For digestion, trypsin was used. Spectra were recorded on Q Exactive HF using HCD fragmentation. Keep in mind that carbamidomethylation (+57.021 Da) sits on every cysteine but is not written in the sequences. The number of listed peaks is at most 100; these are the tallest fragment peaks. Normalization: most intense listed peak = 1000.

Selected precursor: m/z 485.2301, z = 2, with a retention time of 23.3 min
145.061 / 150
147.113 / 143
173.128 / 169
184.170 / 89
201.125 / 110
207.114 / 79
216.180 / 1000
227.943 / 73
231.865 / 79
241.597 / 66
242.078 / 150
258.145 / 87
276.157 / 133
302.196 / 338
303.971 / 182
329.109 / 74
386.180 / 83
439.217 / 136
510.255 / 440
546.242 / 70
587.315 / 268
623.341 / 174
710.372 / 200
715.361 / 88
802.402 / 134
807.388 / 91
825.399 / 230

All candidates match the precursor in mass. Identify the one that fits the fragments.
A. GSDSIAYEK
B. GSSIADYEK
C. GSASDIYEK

Choice A (GSDSIAYEK). Matched fragment ions of the b and y series: 8 for A, 5 for B and 5 for C.

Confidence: firm
Peak annotations: y1 +K at 147.113; y2 +E at 276.157; y3 +Y at 439.217; y4 +A at 510.255; y5 +I at 623.341; y6 +S at 710.372; y7 +D at 825.399; b2 +GS at 145.061; y2-H2O at 258.145; y7-H2O at 807.388; b3-H2O at 242.078; b4-H2O at 329.109; SI-CO internal at 173.128; SI internal at 201.125